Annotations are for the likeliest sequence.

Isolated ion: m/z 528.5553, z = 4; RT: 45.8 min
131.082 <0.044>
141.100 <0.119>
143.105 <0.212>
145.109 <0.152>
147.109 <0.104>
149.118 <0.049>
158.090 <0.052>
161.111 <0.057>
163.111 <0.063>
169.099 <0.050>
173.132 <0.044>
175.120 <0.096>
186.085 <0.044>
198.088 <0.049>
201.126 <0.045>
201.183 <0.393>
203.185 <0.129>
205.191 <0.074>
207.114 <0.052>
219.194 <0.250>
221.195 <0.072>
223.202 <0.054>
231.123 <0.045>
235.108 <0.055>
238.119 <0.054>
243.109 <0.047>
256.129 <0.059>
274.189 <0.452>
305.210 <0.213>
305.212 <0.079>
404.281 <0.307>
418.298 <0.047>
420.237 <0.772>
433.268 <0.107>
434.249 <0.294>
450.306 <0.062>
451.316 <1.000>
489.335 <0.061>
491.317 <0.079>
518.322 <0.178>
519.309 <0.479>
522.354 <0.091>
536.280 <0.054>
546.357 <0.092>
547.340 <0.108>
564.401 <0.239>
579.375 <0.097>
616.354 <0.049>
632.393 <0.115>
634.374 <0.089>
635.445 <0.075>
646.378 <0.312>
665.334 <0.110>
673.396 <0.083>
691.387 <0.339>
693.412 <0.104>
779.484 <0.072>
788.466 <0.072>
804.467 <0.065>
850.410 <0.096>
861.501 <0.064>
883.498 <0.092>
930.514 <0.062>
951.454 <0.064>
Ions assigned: 238.119 = internal PAS-18 | 243.109 = internal NGA | 256.129 = internal PAS | 305.212 = whole tag | 404.281 = b(1) | 451.316 = y(1) | 518.322 = b(2) | 522.354 = y(2) | 579.375 = y(3) | 646.378 = b(3) | 693.412 = y(4) | 883.498 = b(6)-18
Top candidate: (itraq8)-VNQPASFAVSLNGAK(itraq8)
Reliability: 99%
Other candidates: none in contention
Modifications: an iTRAQ 8-plex tag on the N-terminus and an iTRAQ 8-plex tag on K15
Formula: C80[13C]14H155N25[15N]2O27
Theoretical neutral mass: 2110.1996 Da
Precursor mass error: -3.6 ppm
Cleavages seen: 7 of 14
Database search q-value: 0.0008
Protein match: Filamin-A (FLNA, P21333)
Protein's organism: Homo sapiens
Neutral mass: 2110.192 Da
Residues whose order the peaks leave open: P4-L11

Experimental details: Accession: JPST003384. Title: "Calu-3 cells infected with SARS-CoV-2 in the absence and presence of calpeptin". Biological source: Homo sapiens. Recorded for this sample: strain: Calu-3; material: cells. Protease for the digest: trypsin. Acquisition was done on TripleTOF 5600.